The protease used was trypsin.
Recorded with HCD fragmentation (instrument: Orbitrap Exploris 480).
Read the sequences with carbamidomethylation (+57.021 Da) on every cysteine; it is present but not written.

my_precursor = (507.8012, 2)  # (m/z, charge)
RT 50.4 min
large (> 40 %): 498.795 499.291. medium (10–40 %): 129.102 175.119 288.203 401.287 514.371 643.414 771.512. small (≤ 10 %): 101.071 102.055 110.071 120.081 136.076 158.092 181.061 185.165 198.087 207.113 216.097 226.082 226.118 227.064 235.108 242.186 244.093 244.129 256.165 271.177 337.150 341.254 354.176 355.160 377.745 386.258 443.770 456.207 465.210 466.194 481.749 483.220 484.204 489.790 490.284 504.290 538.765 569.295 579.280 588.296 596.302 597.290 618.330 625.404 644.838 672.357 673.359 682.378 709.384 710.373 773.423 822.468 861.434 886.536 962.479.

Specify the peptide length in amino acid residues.
It contains 8 residues.

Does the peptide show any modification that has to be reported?
No modifications to list.

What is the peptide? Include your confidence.
QDKELILR (99%)

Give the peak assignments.
175.119: y1, 288.203: y2, 401.287: y3, 514.371: y4, 643.414: y5, 771.512: y6, 386.258: y6^2, 886.536: y7, 443.770: y7^2, 244.093: b2, 158.092: y1-NH3, 271.177: y2-NH3, 625.404: y5-H2O, 377.745: y6-NH3^2, 226.082: b2-H2O, 227.064: b2-NH3, 354.176: b3-H2O, 355.160: b3-NH3, 483.220: b4-H2O, 484.204: b4-NH3, 596.302: b5-H2O, 597.290: b5-NH3, 709.384: b6-H2O, 710.373: b6-NH3, 822.468: b7-H2O, 101.071: a1, 216.097: a2, 498.795: prec-H2O^2, 499.291: prec-NH3^2, 244.129: internal-DK, 102.055: E immonium

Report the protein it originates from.
TPR domain protein (BT_2844, Q8A3W0, Bacteroides thetaiotaomicron), residues 274 to 281 (shared; other genes: 14).

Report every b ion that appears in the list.
b2.